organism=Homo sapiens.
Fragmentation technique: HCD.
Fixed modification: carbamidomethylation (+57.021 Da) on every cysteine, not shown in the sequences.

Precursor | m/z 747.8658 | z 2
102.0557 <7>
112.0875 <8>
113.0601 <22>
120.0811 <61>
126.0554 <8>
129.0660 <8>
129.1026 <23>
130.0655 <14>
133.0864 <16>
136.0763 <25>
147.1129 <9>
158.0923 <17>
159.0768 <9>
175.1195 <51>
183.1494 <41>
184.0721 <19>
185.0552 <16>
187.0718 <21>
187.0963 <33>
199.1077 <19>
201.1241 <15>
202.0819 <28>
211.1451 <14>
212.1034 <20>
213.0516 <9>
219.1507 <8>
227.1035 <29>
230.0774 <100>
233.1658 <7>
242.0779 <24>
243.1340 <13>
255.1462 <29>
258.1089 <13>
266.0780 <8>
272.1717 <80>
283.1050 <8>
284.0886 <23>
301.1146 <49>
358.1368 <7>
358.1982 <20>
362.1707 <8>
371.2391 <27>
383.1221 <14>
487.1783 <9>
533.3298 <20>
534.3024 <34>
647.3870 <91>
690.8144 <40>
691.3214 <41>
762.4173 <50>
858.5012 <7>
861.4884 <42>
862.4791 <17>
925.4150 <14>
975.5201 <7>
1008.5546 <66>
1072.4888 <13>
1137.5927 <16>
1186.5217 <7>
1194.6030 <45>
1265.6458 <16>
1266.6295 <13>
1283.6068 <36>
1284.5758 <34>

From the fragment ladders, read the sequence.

The precursor's neutral mass is 1493.717 Da, given m/z 747.8658 and charge 2+.

We read the y series from the C-terminus, starting from water plus a proton (19.018):
y1 175.1195: +156.1017 = R
y2 272.1717: +97.0522 = P
y3 371.2391: +99.0674 = V
y4 534.3024: +163.0633 = Y
y5 647.3870: +113.0846 = L/I
y6 762.4173: +115.0303 = D
y7 861.4884: +99.0711 = V
y8 1008.5546: +147.0662 = F
y9 1137.5927: +129.0381 = E
y10 1194.6030: +57.0103 = G
y11 1265.6458: +71.0428 = A
Gap between the last y ion and the whole peptide (MH+): 229.08 = perhaps D + N (order unknown)

b ladder, starting at 1.007 for a proton, read from the N-terminus:
b2 230.0774: +229.0701 = perhaps D + N (order unknown)
b3 301.1146: +71.0372 = A
b4 358.1368: +57.0222 = G
b5 487.1783: +129.0415 = E

Together the steps give <229.0701>AGEFVDLYVPR, with each open stretch written as its mass. Mass does not tell L from I, so L stands for either.

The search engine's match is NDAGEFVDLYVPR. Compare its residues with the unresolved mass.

ND accounts for the 229.0701 gap (calc. 229.070).
Whole peptide: calculated 1493.715 Da, measured 1493.717.

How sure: 0.99
Peak labels: 102.0557 [immonium E]; 112.0875 [immonium R-NH3]; 120.0811 [immonium F]; 129.0660 [internal-AG]; 136.0763 [immonium Y]; 158.0923 [y1-NH3]; 159.0768 [internal-DA-CO]; 175.1195 [y1]; 187.0718 [internal-DA]; 202.0819 [a2]; 213.0516 [b2-NH3]; 230.0774 [b2]; 255.1462 [y2-NH3]; 258.1089 [internal-AGE]; 272.1717 [y2]; 283.1050 [b3-H2O]; 284.0886 [b3-NH3]; 301.1146 [b3]; 358.1368 [b4]; 362.1707 [internal-FVD]; 371.2391 [y3]; 487.1783 [b5]; 534.3024 [y4]; 647.3870 [y5]; 762.4173 [y6]; 861.4884 [y7]; 1008.5546 [y8]; 1137.5927 [y9]; 1194.6030 [y10]; 1265.6458 [y11]